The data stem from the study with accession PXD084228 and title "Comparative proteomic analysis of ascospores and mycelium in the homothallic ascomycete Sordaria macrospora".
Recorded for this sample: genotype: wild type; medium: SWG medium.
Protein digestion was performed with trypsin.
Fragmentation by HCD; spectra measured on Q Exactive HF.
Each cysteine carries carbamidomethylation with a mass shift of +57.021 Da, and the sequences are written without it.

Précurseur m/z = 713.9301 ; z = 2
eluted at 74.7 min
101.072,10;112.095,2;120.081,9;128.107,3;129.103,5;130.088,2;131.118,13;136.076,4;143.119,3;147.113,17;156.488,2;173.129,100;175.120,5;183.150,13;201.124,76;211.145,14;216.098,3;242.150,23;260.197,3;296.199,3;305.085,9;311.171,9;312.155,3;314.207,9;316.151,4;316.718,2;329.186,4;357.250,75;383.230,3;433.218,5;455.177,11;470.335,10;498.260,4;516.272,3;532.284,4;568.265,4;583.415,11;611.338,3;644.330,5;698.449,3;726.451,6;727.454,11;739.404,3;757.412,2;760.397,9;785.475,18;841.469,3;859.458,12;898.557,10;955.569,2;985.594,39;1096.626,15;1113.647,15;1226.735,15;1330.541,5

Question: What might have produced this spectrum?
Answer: TVIQSISDLLPIK
Match confidence: firm
Other candidates: none in contention

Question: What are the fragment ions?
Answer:
| m/z | ion |
|---|---|
| 147.113 | y1 |
| 260.197 | y2 |
| 357.250 | y3 |
| 470.335 | y4 |
| 583.415 | y5 |
| 698.449 | y6 |
| 785.475 | y7 |
| 898.557 | y8 |
| 985.594 | y9 |
| 1113.647 | y10 |
| 1226.735 | y11 |
| 201.124 | b2 |
| 314.207 | b3 |
| 129.103 | y1-H2O |
| 130.088 | y1-NH3 |
| 1096.626 | y10-NH3 |
| 296.199 | b3-H2O |
| 173.129 | a2 |
| 183.150 | int LP-CO |
| 211.145 | int LP |
| 216.098 | int QS |
| 242.150 | int IQ |
| 316.151 | int ISD |
| 101.072 | immonium Q |

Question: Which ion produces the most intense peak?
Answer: m/z 173.129 corresponds to a2, i.e. the first 2 residues (TV), charge 1+, minus CO.

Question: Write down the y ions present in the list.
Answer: y1, y2, y3, y4, y5, y6, y7, y8, y9, y10 and y11.

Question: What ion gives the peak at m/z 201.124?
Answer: For m/z 201.124, the assignment is b2: the first 2 residues (TV), charge 1+.